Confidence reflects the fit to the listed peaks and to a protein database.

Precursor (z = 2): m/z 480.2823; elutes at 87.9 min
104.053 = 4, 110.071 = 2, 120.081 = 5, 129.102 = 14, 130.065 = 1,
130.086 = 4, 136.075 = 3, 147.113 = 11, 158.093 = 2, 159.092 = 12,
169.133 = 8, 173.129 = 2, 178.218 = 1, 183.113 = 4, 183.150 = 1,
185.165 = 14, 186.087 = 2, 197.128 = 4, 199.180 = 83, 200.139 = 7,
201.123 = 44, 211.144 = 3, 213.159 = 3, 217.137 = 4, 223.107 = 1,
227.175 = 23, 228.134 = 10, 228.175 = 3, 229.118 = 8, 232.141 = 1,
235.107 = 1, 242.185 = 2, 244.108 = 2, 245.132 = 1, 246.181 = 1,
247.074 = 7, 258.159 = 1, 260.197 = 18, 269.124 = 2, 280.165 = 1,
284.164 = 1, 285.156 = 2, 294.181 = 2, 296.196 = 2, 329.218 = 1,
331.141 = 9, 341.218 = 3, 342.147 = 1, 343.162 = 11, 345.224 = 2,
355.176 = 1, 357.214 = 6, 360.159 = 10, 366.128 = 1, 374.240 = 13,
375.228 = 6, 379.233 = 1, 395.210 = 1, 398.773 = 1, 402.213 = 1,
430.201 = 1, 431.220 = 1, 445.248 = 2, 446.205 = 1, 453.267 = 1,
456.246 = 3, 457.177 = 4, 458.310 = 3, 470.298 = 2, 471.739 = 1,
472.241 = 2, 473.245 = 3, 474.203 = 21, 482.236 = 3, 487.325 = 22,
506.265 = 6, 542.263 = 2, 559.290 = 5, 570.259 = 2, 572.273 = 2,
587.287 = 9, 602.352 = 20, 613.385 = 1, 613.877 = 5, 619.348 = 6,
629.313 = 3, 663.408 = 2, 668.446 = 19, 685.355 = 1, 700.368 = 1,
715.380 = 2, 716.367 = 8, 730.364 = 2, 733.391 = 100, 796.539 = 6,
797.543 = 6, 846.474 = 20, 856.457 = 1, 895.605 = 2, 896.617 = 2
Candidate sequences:
- LLMDINLK, probability 99%
Modifications: none
Formula: C43H78N10O12S
Precursor error: -2.2 ppm
Bonds covered: 7 of 7
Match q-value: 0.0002
Neutral mass: 958.550 Da
Order taken from the database: none
Peaks accounted for:
ion	m/z
y6	733.391
a2	199.180
int(DI-CO)	201.123
b2	227.175
y4	487.325
int(MDIN)	474.203
y5	602.352
y7	846.474
y2	260.197
y1-H2O	129.102
y3	374.240
int(DIN)	343.162
y1	147.113
int(LMD)	360.159
int(IN)	228.134
int(DI)	229.118
y6-NH3	716.367
int(IN-CO)	200.139
int(MD)	247.074
y3-NH3	357.214
y1-NH3	130.086
int(LM-CO)	217.137
Imm-M	104.053
int(DINL)	456.246
int(INL)	341.218
b4	473.245
y2-H2O	242.185
y4-NH3	470.298
y6-H2O	715.380
a4	445.248
int(LM)	245.132
b6	700.368

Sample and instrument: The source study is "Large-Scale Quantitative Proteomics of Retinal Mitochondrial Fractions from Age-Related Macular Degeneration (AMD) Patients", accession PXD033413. In terms of species, the sample is from Homo sapiens. Experimental condition: material: retinal pigment epithelium, organelle-enriched fraction; clinical group: no AMD (Minnesota Grading System stage 1). Protein digestion was performed with trypsin. The data come from Orbitrap Fusion Lumos.